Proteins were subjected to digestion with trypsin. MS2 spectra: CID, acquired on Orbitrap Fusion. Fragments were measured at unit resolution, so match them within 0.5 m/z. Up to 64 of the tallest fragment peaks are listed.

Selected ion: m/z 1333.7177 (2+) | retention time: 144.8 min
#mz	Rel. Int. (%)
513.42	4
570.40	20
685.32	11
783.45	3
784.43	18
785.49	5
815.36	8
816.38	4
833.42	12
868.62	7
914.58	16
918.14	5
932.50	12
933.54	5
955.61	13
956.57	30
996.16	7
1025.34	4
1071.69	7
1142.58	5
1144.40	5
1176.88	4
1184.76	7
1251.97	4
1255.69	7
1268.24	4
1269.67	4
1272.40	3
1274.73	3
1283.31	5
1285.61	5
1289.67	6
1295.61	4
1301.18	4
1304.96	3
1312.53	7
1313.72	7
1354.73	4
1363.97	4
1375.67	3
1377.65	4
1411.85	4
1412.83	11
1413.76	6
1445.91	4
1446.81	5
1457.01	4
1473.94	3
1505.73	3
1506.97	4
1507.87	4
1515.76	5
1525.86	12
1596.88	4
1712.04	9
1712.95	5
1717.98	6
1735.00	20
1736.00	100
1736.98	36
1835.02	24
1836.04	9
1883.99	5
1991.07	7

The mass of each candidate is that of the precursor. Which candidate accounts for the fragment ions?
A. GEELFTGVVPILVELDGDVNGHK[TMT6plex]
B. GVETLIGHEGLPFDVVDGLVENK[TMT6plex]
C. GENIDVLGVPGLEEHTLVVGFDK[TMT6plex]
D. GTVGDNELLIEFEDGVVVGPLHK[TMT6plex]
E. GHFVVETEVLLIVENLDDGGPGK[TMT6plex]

Final answer: A, GEELFTGVVPILVELDGDVNGHK[TMT6plex]. Matched b and y fragment ions: 16 for A, 4 for B, 1 for C, 4 for D and 2 for E.

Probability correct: 99%
Ions assigned:
- 513.42: y2
- 570.40: y3
- 783.45: y5
- 815.36: b8-18
- 833.42: b8
- 914.58: b9-18
- 932.50: b9
- 933.54: b9 iso1
- 955.61: y7
- 1142.58: b11
- 1255.69: b12
- 1295.61: y10-17
- 1354.73: b13
- 1411.85: y11
- 1506.97: y12-18
- 1507.87: y12-17
- 1596.88: b15
- 1712.04: b16
- 1712.95: b16 iso1
- 1717.98: y14-17
- 1735.00: y14
- 1883.99: b18